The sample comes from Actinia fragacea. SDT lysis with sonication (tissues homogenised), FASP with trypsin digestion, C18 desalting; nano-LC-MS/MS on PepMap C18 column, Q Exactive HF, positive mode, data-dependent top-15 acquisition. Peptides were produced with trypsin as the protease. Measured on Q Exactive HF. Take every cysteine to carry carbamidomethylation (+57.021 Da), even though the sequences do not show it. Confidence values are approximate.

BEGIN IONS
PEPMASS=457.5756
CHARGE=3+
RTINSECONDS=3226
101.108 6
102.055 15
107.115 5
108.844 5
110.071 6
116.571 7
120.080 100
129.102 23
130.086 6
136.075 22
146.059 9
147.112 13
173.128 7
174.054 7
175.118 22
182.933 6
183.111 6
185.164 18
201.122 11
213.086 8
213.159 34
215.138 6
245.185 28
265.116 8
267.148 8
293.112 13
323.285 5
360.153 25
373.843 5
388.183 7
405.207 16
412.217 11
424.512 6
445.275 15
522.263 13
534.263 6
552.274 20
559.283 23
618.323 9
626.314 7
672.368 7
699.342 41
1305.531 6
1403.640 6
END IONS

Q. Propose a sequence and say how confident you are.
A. KAPDFIFFTER (0.99)

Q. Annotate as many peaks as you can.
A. 101.108 -> a1, 102.055 -> immonium E, 120.080 -> immonium F, 175.118 -> y1, 183.111 -> b2-NH3, 213.086 -> int. PD, 360.153 -> int. PDF, 388.183 -> y3-NH3, 405.207 -> y3, 412.217 -> b4, 534.263 -> y4-H2O, 552.274 -> y4, 559.283 -> b5, 672.368 -> b6, 699.342 -> y5

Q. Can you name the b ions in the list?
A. b4, b5 and b6.

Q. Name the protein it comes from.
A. Radixin-like (LOC116303168, A0A6P8IQI0, Actinia tenebrosa), residues 259 to 269.